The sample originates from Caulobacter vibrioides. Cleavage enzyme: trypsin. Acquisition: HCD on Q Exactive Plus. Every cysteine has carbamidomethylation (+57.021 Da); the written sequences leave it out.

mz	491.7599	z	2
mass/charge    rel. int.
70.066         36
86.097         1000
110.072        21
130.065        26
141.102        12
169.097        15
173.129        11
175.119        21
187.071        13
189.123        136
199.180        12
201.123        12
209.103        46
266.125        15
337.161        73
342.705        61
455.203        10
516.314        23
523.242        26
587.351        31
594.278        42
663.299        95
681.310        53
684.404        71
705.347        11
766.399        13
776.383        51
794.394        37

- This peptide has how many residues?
  It has 9 residues.

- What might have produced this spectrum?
  AHQWASLLG 0.99

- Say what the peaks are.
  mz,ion
189.123,y(2)
209.103,b(2)
337.161,b(3)
523.242,b(4)
594.278,b(5)
681.310,b(6)
794.394,b(7)
663.299,b(6)-H2O
776.383,b(7)-H2O
766.399,a(7)
173.129,internal SL-CO
201.123,internal SL
266.125,internal HQ
86.097,L/I immonium
110.072,H immonium

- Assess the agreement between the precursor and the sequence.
  We calculate m/z 491.7589, so the error is +2.1 ppm.

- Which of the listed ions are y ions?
  y2.